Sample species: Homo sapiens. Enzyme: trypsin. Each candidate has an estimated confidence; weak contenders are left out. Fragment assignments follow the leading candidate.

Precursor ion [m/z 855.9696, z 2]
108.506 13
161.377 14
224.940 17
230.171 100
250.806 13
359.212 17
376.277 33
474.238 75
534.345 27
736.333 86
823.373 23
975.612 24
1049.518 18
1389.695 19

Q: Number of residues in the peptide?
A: Peptide length = 11 residues.

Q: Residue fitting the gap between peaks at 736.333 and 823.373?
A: Taking the difference yields 87.040, in agreement with serine (S), residue mass 87.032.

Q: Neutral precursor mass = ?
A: That works out to 1709.925 Da: (m/z − 1.00728) × 2.

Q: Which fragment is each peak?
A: 376.277 is y1 +K(+229.16); 534.345 is y3 +SA; 975.612 is y7; 359.212 is b1 +(+229.16)-E; 474.238 is b2 +D; 736.333 is b4 +FD; 823.373 is b5 +S; 1049.518 is b7 +LL; 230.171 is tag ion

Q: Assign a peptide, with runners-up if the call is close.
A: (+229.16)-EDFDSLLQSAK(+229.16)
Estimated probability: 99%

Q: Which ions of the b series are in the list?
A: b1, b2, b4, b5 and b7.